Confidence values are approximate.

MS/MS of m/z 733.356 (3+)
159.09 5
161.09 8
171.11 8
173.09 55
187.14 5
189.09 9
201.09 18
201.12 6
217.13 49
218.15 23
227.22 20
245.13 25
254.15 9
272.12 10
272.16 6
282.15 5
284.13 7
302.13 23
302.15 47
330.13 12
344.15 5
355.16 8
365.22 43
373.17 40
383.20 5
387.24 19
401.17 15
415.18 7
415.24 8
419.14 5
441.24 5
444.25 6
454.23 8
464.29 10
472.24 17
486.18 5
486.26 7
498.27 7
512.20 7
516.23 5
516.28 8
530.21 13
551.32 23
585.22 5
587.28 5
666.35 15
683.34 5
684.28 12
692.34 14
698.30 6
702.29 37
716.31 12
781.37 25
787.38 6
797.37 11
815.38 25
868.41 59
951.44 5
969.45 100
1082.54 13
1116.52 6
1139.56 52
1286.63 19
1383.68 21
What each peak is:
218.15,y2 +AK
365.22,y3 +F
464.29,y4 +V
551.32,y5 +S
666.35,y6 +D
781.37,y7 +D
868.41,y8 +S
969.45,y9 +T
1082.54,y10 +I
1139.56,y11 +G
1286.63,y12 +F
1383.68,y13 +P
692.34,y13^2
173.09,b2 +TA
302.13,b3 +E
373.17,b4 +A
472.24,b5 +V
702.29,b7 +DD
815.38,b8 +I
1116.52,b11 +PFG
201.12,y2-17
951.44,y9-18
683.34,y13-18^2
284.13,b3-18
355.16,b4-18
454.23,b5-18
684.28,b7-18
797.37,b8-18
444.25,a5
787.38,a8
161.09,int TS-28
171.11,int AV
189.09,int TS
201.09,int AE
217.13,int PF-28
245.13,int PF
254.15,int GIT-18
272.12,int AEA
272.16,int GIT
302.15,int PFG
330.13,int VDD
344.15,int DDI
401.17,int AVDD
415.18,int EAVD
415.24,int IPFG
419.14,int TSDD
516.28,int PFGIT
Rank 1: TAEAVDDIPFGITSDDSVFAK (high, 99%)
Modified residues: none
Calculated mass: 2197.0427 Da
Matched intensity: 87%
Cleavages seen: 17 of 20
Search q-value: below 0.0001
Source protein: Protein disulfide-isomerase (p4hb, A0A0R4IPV5)
Residues: 173-193
Neutral mass: 2197.046 Da
Order taken from the database: T1-A2, A20-K21

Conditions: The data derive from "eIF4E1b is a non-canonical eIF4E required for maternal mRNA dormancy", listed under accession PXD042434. Sampled organism(s): Danio rerio. Proteins were proteolysed with trypsin. Fragmentation method: HCD.